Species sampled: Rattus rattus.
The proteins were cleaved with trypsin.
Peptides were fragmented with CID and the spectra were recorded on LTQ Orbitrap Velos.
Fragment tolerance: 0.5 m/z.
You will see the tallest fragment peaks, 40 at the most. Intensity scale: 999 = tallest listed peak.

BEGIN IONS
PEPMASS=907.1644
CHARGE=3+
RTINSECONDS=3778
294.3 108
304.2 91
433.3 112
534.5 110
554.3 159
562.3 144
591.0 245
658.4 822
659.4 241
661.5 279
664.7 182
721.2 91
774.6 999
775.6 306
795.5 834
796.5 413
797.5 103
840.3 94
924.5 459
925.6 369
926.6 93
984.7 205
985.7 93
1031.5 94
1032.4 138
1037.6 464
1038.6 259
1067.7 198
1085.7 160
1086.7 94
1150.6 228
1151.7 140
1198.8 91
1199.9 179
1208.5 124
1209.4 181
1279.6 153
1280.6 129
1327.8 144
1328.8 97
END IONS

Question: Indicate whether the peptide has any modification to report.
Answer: Yes, it has an iTRAQ 8-plex tag on the N-terminus.

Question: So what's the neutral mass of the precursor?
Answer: The m/z less the proton mass (1.00728), all multiplied by 3, is 2718.471 Da.

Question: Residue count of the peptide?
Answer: 20 residues long.

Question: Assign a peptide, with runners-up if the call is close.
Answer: [+304.2054]-QEVLPLTLELEILEHPQEER 99%

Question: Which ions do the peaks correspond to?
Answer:
774.6	b4
795.5	y6
658.4	y5
1037.6	y8
924.5	y7
796.5	y6 isotope
775.6	b4 isotope
661.5	b3
1038.6	y8 isotope
659.4	y5 isotope
1150.6	y9
984.7	b6
1067.7	b7-H2O
664.7	b9^2
1199.9	b18-H2O^2
1085.7	b7
1279.6	y10
562.3	b2
1327.8	b9
1151.7	y9 isotope
1280.6	y10 isotope
433.3	b1 or y3
1328.8	b9 isotope
1031.5	b15^2
1086.7	b7 isotope
985.7	b6 isotope
304.2	y2
721.2	b10^2
1198.8	b8

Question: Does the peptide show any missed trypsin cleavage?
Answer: No missed cleavages.

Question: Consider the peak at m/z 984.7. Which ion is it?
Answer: m/z 984.7 is labelled b6, which refers to the first 6 residues (QEVLPL), charge 1+.